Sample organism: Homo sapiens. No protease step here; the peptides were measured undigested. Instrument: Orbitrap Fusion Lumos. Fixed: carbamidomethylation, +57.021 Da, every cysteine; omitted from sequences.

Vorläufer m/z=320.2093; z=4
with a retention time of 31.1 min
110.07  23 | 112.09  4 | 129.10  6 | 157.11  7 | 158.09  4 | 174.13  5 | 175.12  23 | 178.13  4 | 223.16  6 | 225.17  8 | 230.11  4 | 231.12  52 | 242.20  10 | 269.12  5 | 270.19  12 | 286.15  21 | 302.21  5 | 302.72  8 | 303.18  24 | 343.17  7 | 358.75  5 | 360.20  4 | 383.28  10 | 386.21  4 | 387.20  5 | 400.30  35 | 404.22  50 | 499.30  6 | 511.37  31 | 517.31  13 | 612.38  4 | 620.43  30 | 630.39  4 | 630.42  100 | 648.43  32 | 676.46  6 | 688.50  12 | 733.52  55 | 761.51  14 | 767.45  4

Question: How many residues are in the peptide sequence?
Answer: 10 amino acid residues.

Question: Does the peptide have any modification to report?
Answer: No, there is none to report.

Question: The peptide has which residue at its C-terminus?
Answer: Arginine, R.

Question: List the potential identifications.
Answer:
1. RILKHILTQR (confidence 0.99)

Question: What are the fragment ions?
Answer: 110.07 [Imm-H]; 112.09 [Imm-R-NH3]; 157.11 [y1-H2O]; 158.09 [y1-NH3]; 175.12 [y1]; 230.11 [internal TQ]; 242.20 [a2]; 270.19 [b2]; 286.15 [y2-NH3]; 303.18 [y2]; 383.28 [b3]; 386.21 [y3-H2O]; 387.20 [y3-NH3]; 404.22 [y3]; 499.30 [y4-H2O]; 511.37 [b4]; 517.31 [y4]; 612.38 [y5-H2O]; 620.43 [a5]; 630.39 [y5]; 630.42 [b5-H2O]; 648.43 [b5]; 733.52 [a6]; 761.51 [b6]; 767.45 [y6]

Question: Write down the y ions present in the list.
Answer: y1, y2, y3, y4, y5 and y6.

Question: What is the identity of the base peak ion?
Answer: m/z 630.42, ion b5-H2O, the first 5 residues (RILKH), charge 1+ after loss of water.

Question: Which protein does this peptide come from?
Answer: DNA polymerase alpha subunit B (POLA2, Q14181), residues 497 to 506.

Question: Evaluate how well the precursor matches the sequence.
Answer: The calculated m/z comes out at 320.2096, for an error of -0.8 ppm.